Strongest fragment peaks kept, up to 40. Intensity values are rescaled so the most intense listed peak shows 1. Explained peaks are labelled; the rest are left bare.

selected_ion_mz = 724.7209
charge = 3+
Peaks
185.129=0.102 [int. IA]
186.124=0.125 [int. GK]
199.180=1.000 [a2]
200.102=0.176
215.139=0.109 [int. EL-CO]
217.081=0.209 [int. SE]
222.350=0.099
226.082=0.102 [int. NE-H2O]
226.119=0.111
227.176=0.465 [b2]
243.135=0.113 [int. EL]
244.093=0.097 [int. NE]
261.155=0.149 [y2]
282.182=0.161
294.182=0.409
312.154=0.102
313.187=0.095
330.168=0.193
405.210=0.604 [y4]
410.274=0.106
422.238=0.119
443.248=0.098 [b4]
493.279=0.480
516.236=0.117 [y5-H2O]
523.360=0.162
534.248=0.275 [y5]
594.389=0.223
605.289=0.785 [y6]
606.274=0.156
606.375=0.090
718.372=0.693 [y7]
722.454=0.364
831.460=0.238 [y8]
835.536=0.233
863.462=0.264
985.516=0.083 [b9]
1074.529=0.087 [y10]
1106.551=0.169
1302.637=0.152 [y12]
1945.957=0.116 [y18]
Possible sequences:
1) LLSELEGKDINELIAEGSNK - very strong, 99%
Mods: none
Monoisotopic mass: 2171.1321 Da
Mass error: +4.0 ppm
Intensity explained: 61%
Cleavages seen: 11 of 19
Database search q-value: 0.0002
Stretches of unproven order: S3-E4, L5-K8, N11-E12, G17-S18, N19-K20

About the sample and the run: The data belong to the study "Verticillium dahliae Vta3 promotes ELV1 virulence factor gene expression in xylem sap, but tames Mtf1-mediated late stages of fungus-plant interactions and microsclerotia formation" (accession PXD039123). Sample source (organism): Verticillium dahliae JR2. Sample conditions: strain: JR2; material: mycelium; medium: potato dextrose medium; time: 5 days growth; extract: GFP-Trap pull-down eluate. Protein cleavage by trypsin. Measured on Q Exactive HF. Where isotope peaks gave a fragment's charge, it was converted to its singly charged m/z.